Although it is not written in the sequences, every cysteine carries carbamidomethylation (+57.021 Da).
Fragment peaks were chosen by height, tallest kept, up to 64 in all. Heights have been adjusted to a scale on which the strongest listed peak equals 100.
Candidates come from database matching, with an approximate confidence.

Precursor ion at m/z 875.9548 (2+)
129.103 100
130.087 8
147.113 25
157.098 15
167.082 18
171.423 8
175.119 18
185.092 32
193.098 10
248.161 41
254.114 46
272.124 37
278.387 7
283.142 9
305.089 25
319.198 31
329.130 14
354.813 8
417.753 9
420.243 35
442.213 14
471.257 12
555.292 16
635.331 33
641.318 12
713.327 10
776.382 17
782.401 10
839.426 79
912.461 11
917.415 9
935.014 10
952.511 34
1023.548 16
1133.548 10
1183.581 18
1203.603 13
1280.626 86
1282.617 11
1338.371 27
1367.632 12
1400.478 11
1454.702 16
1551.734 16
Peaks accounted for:
- y1, 147.113
- y2, 248.161
- y3, 319.198
- y4, 420.243
- y6, 635.331
- y7, 782.401
- y8, 839.426
- y9, 952.511
- y10, 1023.548
- y11, 1183.581
- y12, 1280.626
- y14, 1454.702
- y15, 1551.734
- y15^2, 776.382
- b5, 471.257
- b9, 912.461
- b12, 1203.603
- y1-H2O, 129.103
- y1-NH3, 130.087
- int PS-CO, 157.098
- int PS-H2O, 167.082
- int PS, 185.092
- int PSS-H2O, 254.114
- int PSS, 272.124
- int PCA, 329.130
- int PCAL, 442.213
Call: KAPSSPCALGFSQTATK (0.90)
Mods: only the fixed ones
Error: +13.2 ppm
Matched intensity: 78%
Bonds covered: 14 of 16
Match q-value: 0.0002
From protein: PCI domain-containing protein (SMACR_03664, A0A8S9A1V5)

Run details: organism=Sordaria macrospora. Sample conditions: genotype: wild type; medium: SWG medium. Digestion was done with trypsin. Instrument and fragmentation method: Q Exactive HF, HCD.